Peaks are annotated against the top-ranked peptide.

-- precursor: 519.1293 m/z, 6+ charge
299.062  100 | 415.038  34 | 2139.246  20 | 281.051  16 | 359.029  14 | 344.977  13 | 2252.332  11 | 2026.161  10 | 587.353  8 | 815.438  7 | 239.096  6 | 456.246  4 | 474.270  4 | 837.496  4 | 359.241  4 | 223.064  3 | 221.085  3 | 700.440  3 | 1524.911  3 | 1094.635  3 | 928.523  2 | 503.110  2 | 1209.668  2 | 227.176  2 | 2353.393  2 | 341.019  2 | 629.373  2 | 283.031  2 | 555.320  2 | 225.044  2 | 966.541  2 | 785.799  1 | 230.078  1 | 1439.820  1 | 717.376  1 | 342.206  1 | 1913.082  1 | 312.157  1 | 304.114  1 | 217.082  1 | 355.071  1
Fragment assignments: y3 359.241 | y4 474.270 | y5 587.353 | y6 700.440 | y7 837.496 | y8 966.541 | y9 1094.635 | y10 1209.668 | y12^2+ 717.376 | y16 1913.082 | y17 2026.161 | y18 2139.246 | y19 2252.332 | y20 2353.393 | b2 227.176 | b3 342.206 | b4 456.246 | b5 555.320 | SDT internal 304.114
Possible identities:
1. LIDNVSDTLILRPLISHDKEHIIDLAR (99%)
Formula: C138H233N39O42 | Monoisotopic mass: 3108.7295 Da | Explained intensity: 28% | Backbone bonds with an ion: 18 of 26 | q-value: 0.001 | Protein: tRNA sulfurtransferase (thiI, A0A2T4XZG5) | Protein's organism: Enterobacter cloacae | Observed mass: 3108.732 Da

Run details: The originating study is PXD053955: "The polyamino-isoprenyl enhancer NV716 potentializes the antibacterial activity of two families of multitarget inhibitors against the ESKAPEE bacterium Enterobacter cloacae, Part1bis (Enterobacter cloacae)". This sample is of Enterobacter cloacae origin. The sample: strain: ATCC 23355; material: cell lysate; extract: streptavidin enrichment of click-labelled proteins. Digestion of the proteins employed trypsin. Mass spectrometer: Q Exactive Plus. Processing: isotope clusters collapsed and converted to charge 1; other peaks left as measured.